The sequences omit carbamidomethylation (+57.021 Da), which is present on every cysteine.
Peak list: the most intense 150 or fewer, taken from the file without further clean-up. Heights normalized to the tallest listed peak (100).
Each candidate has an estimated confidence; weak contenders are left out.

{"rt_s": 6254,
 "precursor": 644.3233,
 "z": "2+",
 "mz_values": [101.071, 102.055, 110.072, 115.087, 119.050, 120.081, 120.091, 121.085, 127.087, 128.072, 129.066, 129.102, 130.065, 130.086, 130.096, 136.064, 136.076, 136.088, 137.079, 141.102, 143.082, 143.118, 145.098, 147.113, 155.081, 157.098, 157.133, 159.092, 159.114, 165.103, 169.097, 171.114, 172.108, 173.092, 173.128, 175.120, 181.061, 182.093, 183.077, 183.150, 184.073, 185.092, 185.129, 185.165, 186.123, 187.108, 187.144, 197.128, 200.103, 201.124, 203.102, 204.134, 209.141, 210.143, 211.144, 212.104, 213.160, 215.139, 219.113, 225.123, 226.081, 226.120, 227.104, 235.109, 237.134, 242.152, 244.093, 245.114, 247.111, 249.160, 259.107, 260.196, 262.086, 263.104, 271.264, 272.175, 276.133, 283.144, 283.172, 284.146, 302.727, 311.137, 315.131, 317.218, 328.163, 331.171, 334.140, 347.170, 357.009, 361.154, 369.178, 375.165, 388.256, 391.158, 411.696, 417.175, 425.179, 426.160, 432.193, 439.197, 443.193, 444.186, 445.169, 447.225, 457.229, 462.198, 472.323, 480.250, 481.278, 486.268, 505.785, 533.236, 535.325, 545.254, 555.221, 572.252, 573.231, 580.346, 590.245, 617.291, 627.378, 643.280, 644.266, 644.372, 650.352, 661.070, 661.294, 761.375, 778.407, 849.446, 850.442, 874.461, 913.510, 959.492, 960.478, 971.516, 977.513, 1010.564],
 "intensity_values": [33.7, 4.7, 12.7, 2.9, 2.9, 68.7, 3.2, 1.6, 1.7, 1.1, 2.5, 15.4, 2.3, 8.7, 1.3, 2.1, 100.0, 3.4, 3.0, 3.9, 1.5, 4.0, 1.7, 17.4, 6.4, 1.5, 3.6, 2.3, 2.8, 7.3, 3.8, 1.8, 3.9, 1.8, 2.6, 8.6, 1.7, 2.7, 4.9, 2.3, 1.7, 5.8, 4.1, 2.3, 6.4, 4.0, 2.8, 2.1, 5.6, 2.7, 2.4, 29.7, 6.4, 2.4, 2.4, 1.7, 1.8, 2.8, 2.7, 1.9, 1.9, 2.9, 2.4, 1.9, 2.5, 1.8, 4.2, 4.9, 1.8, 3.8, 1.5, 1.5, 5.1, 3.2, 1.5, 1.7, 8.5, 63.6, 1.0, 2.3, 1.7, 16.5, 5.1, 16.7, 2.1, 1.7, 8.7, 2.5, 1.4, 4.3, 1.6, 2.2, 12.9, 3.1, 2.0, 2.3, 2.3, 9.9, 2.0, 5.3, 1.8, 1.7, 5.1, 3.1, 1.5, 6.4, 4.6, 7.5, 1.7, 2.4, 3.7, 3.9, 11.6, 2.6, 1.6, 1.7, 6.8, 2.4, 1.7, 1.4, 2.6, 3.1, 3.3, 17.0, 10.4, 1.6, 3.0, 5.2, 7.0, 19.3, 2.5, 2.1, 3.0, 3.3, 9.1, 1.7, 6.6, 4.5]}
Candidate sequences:
- YFQAQDFALGK (confidence 99%)
Theoretical neutral mass: 1286.6295 Da | Matched intensity: 66% | Cleavages seen: 9 of 10 | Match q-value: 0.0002 | From protein: Protein HGH1 homolog (CELE_Y54H5A.2, Q9BL64) | Position in protein: 45-55 | Observed mass: 1286.632 Da | Order not shown by the fragments: Y1-F2
Interpreted peaks: 147.113 [y1]; 204.134 [y2]; 317.218 [y3]; 388.256 [y4]; 535.325 [y5]; 650.352 [y6]; 778.407 [y7]; 849.446 [y8]; 977.513 [y9]; 311.137 [b2]; 439.197 [b3]; 129.102 [y1-H2O]; 130.086 [y1-NH3]; 186.123 [y2-H2O]; 187.108 [y2-NH3]; 761.375 [y7-NH3]; 959.492 [y9-H2O]; 960.478 [y9-NH3]; 480.250 [y9-H2O^2]; 283.144 [a2]; 143.118 [int(LG-CO)]; 157.133 [int(AL-CO)]; 171.114 [int(LG)]; 172.108 [int(QA-CO)]; 185.129 [int(AL)]; 200.103 [int(QA)]; 219.113 [int(FA)]; 235.109 [int(DF-CO)]; 242.152 [int(ALG)]; 244.093 [int(QD)]; 263.104 [int(DF)]; 276.133 [int(FQ)]; 315.131 [int(AQD)]; 328.163 [int(QAQ)]; 334.140 [int(DFA)]; 347.170 [int(FQA)]; 391.158 [int(QDF)]; 447.225 [int(DFAL)]; 462.198 [int(AQDF)]; 101.071 [immonium Q]; 120.081 [immonium F]; 136.076 [immonium Y]; 121.085 [immonium F 13C]; 137.079 [immonium Y 13C]; 284.146 [a2 13C]; 850.442 [y8 13C]

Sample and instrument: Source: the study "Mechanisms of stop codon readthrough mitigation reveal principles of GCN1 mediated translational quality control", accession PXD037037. The study covers Caenorhabditis elegans and Homo sapiens. Proteins were cut into peptides with trypsin. These are HCD spectra acquired on Q Exactive HF.